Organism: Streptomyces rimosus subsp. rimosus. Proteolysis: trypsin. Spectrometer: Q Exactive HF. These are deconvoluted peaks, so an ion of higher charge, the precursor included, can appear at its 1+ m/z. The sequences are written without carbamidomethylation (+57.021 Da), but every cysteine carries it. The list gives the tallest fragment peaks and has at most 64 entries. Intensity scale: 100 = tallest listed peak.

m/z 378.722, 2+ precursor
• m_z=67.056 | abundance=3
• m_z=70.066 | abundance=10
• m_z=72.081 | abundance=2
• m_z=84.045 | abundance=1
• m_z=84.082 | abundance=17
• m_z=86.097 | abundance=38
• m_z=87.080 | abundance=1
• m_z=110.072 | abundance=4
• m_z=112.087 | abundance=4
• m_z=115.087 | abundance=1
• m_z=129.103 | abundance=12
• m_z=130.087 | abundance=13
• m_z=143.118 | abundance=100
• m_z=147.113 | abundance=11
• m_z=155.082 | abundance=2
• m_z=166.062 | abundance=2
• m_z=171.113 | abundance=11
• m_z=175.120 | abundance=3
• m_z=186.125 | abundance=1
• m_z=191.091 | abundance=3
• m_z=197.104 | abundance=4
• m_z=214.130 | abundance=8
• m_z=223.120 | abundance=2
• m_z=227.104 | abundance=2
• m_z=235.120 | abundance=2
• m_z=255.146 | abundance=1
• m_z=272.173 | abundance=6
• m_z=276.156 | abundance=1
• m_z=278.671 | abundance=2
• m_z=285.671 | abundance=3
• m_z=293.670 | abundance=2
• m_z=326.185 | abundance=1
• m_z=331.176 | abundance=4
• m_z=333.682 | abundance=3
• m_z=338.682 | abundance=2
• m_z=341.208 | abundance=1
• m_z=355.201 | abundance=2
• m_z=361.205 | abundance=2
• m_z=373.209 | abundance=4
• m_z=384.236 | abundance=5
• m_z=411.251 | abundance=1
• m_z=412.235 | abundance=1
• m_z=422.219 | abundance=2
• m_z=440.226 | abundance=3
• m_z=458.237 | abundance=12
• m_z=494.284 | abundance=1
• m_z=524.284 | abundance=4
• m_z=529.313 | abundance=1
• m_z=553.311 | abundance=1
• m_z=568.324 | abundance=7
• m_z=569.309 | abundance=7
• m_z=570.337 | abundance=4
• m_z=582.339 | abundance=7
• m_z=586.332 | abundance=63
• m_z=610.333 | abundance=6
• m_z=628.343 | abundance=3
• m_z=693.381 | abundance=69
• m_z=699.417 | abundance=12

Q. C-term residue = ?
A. Lysine, K.

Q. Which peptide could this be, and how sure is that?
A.
#1 GLGRPEK, secure

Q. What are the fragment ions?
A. immonium P 70.066; immonium E-H2O 84.045; immonium K-NH3 84.082; immonium L/I 86.097; immonium R-NH3 112.087; y1-H2O 129.103; y1-NH3 130.087; a2 143.118; y1 147.113; b2 171.113; internal GR 214.130; internal PE 227.104; y2 276.156; y5++ 293.670; y6-H2O++ 341.208; y3-H2O 355.201; y3 373.209; b4 384.236; internal GRPE 440.226; y4 529.313; y5-H2O 568.324; y5-NH3 569.309; a6 582.339; y5 586.332; b6 610.333; y6 699.417